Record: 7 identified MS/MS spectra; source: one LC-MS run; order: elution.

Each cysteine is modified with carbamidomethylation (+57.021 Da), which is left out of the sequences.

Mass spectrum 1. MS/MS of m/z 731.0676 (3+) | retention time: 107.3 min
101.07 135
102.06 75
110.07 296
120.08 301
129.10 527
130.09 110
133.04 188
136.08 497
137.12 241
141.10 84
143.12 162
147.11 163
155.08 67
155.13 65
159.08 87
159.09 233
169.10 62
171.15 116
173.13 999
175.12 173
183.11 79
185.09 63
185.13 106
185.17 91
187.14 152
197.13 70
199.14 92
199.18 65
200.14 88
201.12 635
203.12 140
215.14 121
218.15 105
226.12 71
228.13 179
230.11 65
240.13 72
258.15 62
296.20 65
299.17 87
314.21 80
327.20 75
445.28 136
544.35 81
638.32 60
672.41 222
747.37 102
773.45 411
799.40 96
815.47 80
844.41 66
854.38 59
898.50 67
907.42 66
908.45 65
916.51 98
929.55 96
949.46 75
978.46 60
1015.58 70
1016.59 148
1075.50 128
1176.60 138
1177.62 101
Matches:
#1 TVLTGTKNTVCSGVTGAVNLAK	firm
Monoisotopic mass: 2190.1678 Da | Error: +6.0 ppm | Explained intensity: 54% | Bond coverage: 13 of 21 | Organism: Homo sapiens
Fragment matches: a2 173.13, b2 201.12, y1-H2O 129.10, y8 773.45, y7 672.41, immonium C(cam) 133.04, internal GAV 228.13, y1 147.11, y11 1016.59, y12 1176.60, y4 445.28, y1-NH3 130.09, y2 218.15, b9 916.51, y10 929.55, y2-H2O 200.14, internal NLA 299.17, y5 544.35, b3 314.21, b8 815.47, b2-H2O 183.11, internal VNL 327.20, internal GVT-H2O 240.13, b10 1015.58, b9-H2O 898.50, internal TGA 230.11, b3-H2O 296.20, internal GVT 258.15

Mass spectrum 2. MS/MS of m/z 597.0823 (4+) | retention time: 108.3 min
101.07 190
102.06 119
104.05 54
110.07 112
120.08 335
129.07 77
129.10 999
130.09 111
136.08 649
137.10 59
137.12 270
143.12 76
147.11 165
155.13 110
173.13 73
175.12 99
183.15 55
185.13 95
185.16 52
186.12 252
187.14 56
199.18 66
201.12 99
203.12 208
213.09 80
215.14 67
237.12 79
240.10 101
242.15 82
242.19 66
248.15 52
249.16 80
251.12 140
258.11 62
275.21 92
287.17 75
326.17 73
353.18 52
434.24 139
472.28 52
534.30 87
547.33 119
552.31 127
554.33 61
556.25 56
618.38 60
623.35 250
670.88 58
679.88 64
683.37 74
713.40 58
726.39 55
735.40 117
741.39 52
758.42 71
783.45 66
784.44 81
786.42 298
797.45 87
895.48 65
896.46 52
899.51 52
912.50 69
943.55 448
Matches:
#1 [Gln->pyro-Glu]-QQIKAAYLQETGKPLDETLKK	firm
Monoisotopic mass: 2384.2951 Da | Error: +2.1 ppm | Explained intensity: 54% | Bond coverage: 11 of 20 | Organism: Homo sapiens
Fragment matches: y1-H2O 129.10, immonium Y 136.08, y8 943.55, b7 786.42, b6 623.35, immonium Q 101.07, y1 147.11, internal KAAY 434.24, b5 552.31, immonium E 102.06, y13-NH3++ 735.40, y1-NH3 130.09, b2 240.10, y2 275.21, b5-H2O 534.30, internal TGK 287.17, internal PLD 326.17, a7 758.42, y12++ 679.88, y5 618.38, y12-H2O++ 670.88, b8 899.51, y8++ 472.28, b3 353.18

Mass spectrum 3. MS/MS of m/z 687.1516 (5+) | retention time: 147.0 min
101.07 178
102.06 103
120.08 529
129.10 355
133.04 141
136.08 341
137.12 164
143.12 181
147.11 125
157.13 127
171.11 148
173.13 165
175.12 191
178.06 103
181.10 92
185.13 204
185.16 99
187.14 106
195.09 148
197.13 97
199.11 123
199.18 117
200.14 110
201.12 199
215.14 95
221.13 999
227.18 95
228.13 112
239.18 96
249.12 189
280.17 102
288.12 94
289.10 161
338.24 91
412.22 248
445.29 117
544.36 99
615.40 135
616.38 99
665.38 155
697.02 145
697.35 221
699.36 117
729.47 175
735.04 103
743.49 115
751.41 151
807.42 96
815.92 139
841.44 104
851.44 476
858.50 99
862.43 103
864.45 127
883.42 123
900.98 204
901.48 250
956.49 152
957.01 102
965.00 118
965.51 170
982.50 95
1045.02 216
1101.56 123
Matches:
#1 TFPTVNPSTGEVICQVAEGDKEDVDKAVKAAR	good
Monoisotopic mass: 3430.7038 Da | Error: +5.2 ppm | Explained intensity: 62% | Bond coverage: 14 of 31 | Organism: Homo sapiens
Fragment matches: a2 221.13, immonium F 120.08, y16++ 851.44, y17++ 13C 901.48, internal PTVN 412.22, y19++ 1045.02, y17++ 900.98, internal TV 201.12, y1 175.12, b2 249.12, internal VA-CO 143.12, immonium Q 101.07, internal TV-CO 173.13, internal CQ 289.10, y12++ 665.38, y18-NH3++ 956.49, y14++ 751.41, internal VA 171.11, y19+++ 697.02, immonium C(cam) 133.04, y15++ 815.92, y6 615.40, internal PT 199.11, y20++ 1101.56, y18++ 965.00, y4 445.29, y7 743.49, internal QV 228.13, internal KA 200.14, immonium E 102.06, y5 544.36, y15-NH3++ 807.42, internal TGE 288.12, internal PT-H2O 181.10

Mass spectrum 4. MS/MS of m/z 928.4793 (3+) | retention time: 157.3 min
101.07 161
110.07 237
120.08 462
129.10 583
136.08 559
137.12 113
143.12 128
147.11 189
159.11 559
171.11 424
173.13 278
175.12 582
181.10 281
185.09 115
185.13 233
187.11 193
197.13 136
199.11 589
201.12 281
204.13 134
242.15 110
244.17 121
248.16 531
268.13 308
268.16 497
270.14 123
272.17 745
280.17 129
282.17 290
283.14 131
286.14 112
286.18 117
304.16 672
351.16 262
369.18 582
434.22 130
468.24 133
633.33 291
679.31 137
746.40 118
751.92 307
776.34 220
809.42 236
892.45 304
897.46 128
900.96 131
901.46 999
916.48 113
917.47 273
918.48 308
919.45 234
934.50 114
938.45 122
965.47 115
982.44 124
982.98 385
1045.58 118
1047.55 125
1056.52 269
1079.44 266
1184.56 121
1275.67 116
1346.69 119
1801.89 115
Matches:
#1 SVPTSTVFYPSDGVATEKAVELAAN[Deamidated]TK	good
Monoisotopic mass: 2782.3913 Da | Error: +8.9 ppm | Explained intensity: 36% | Bond coverage: 11 of 26 | Organism: Homo sapiens
Fragment matches: y18++ 901.46, y1-H2O 129.10, a2 159.11, immonium Y 136.08, y2 248.16, immonium F 120.08, y19++ 982.98, y15++ 751.92, y18-H2O++ 892.45, y20++ 1056.52, y16++ 809.42, b2 187.11, y1 147.11, y4 434.22, y10 1045.58, y12 1275.67, y18 1801.89, internal PTS 286.14

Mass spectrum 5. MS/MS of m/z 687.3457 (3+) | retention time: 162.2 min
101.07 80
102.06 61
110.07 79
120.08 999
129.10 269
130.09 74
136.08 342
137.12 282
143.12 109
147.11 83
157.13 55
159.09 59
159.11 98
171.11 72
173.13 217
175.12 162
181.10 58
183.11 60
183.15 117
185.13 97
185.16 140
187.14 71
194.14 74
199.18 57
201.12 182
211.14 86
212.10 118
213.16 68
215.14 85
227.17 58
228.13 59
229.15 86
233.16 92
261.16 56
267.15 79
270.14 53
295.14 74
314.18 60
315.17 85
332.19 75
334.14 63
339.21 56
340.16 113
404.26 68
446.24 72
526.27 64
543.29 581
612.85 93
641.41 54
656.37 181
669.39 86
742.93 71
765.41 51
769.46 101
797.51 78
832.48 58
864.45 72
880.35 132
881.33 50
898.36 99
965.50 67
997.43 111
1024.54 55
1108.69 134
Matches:
#1 M[Oxidation]DYKGDATVFFILPNQGK	good
Monoisotopic mass: 2059.0085 Da | Error: +3.3 ppm | Explained intensity: 63% | Bond coverage: 8 of 17 | Organism: Homo sapiens
Fragment matches: immonium F 120.08, y5 543.29, immonium Y 136.08, y1-H2O 129.10, internal TV-CO 173.13, internal TV 201.12, y6 656.37, b8-H2O 880.35, internal PN 212.10, internal LP-CO 183.15, internal PNQ 340.16, b9 997.43, y7 769.46, b8 898.36, internal FI-CO 233.16, internal LP 211.14, y3-NH3 315.17, y1 147.11, immonium Q 101.07, internal FF-CO 267.15, y3 332.19, y1-NH3 130.09, internal FF 295.14, y4 446.24, y5-NH3 526.27, y3-H2O 314.18, internal TV-H2O 183.11, internal IL 227.17, internal IL-CO 199.18, internal FI 261.16, b8-NH3 881.33

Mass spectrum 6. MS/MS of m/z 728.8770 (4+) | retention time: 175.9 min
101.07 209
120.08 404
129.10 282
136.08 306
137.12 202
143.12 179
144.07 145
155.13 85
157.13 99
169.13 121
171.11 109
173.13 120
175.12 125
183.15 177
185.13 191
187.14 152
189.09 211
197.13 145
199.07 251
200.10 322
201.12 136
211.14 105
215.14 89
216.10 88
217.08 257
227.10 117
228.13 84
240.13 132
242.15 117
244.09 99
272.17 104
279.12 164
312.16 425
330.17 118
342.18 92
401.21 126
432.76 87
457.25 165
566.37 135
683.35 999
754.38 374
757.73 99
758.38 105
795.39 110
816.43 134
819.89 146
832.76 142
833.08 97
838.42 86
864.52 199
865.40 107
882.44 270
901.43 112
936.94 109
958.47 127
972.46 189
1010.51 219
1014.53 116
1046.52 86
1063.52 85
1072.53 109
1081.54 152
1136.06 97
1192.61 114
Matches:
#1 DTLAQLQDCFRLIEKAQQAPEGQPR	firm
Monoisotopic mass: 2911.4610 Da | Error: +6.1 ppm | Explained intensity: 60% | Bond coverage: 15 of 24 | Organism: Homo sapiens
Fragment matches: y6 683.35, b3-H2O 312.16, immonium F 120.08, y7 754.38, internal AQ 200.10, y8 882.44, b2 217.08, b2-H2O 199.07, y9 1010.51, a2 189.09, immonium Q 101.07, internal LA 185.13, y4 457.25, y10 1081.54, internal TL-CO 187.14, internal TL-H2O 197.13, b4 401.21, y1 175.12, b3 330.17, internal QL 242.15, internal PE 227.10, y17++ 1014.53, y20++ 1192.61, y2 272.17, internal LA-CO 157.13, internal QD 244.09, y19+++ 757.73, y19++ 1136.06, y6++ 342.18, internal TL 215.14, internal QD-CO 216.10, b22+++ 838.42, y10-H2O 1063.52

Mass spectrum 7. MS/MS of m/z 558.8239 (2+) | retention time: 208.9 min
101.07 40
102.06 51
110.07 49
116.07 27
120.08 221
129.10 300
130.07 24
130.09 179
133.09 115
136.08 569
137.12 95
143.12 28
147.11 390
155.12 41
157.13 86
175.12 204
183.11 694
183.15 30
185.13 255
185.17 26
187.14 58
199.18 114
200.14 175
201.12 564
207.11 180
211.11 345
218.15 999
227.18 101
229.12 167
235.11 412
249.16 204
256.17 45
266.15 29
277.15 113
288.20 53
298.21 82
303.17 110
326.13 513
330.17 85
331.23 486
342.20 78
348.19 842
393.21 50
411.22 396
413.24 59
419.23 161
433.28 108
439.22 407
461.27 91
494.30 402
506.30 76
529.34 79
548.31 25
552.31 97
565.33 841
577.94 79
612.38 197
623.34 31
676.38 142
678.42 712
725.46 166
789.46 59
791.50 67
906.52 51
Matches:
#1 [Gln->pyro-Glu]-QVDLLAYIAK	firm
Monoisotopic mass: 1115.6227 Da | Error: +9.5 ppm | Explained intensity: 83% | Bond coverage: 8 of 9 | Organism: Homo sapiens
Fragment matches: y2 218.15, internal LAY 348.19, y5 565.33, y6 678.42, a2 183.11, immonium Y 136.08, y2-NH3 201.12, b3 326.13, y3 331.23, internal AY 235.11, b4 439.22, y4 494.30, a4 411.22, y1 147.11, b2 211.11, y1-H2O 129.10, internal LA 185.13, internal YI-CO 249.16, internal AY-CO 207.11, y1-NH3 130.09, y2-H2O 200.14, internal DL 229.12, internal AYIA 419.23, internal LL-CO 199.18, internal YI 277.15, internal LL 227.18, b5 552.31, internal LLAY 461.27, internal LA-CO 157.13, internal LLA 298.21, internal DLL 342.20, y7 791.50, internal DLLA 413.24, immonium Q 101.07, b6 623.34, y5-NH3 548.31

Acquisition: Sampled organism(s): Homo sapiens. Digestion enzyme: trypsin. Note that fragmentation was by HCD.